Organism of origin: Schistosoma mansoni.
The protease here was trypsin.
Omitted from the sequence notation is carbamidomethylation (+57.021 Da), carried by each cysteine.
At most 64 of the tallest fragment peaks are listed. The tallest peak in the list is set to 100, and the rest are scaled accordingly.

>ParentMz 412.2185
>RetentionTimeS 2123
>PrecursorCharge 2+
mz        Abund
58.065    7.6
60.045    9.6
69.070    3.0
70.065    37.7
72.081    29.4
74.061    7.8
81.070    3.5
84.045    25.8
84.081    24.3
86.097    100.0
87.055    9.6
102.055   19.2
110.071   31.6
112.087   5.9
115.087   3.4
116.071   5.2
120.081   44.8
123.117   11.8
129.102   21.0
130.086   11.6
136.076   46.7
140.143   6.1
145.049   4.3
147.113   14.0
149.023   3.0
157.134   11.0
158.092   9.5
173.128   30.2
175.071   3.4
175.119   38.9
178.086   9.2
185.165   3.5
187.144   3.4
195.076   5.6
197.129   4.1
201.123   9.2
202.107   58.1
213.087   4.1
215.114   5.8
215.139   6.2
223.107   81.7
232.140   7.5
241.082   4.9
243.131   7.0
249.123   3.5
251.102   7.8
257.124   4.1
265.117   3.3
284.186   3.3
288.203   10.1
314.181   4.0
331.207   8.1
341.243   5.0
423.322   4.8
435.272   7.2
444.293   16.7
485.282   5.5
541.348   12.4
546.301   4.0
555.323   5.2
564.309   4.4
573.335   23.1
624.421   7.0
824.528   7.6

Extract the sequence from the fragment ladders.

The uncharged mass of the precursor at m/z 412.2185 (2+) is 822.422 Da.

In the y series, reading runs from the C-terminus and begins at water plus a proton (19.018):
y1 175.119: +156.101 = R
y2 232.140: +57.021 = G
y3 331.207: +99.067 = V
y4 444.293: +113.086 = L/I
y5 573.335: +129.042 = E
What is left from the last y ion to MH+: 250.09 = a gap, perhaps S + Y

That gives <gap 250.09>ELVGR; these steps do not settle the rest. L is written for L/I.

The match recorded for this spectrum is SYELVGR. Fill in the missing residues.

250.09 = SY (calculated 250.095)
Calculated mass 822.424 Da; observed 822.422 Da.

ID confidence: 99%
Identified fragments: 86.10 immonium L/I | 223.11 a2 | 136.08 immonium Y | 175.12 y1 | 72.08 immonium V | 84.05 immonium E-H2O | 573.34 y5 | 102.06 immonium E | 444.29 y4 | 60.05 a1 | 158.09 y1-NH3 | 331.21 y3 | 251.10 b2 | 232.14 y2 | 112.09 immonium R-NH3 | 215.11 y2-NH3 | 555.32 y5-H2O | 314.18 y3-NH3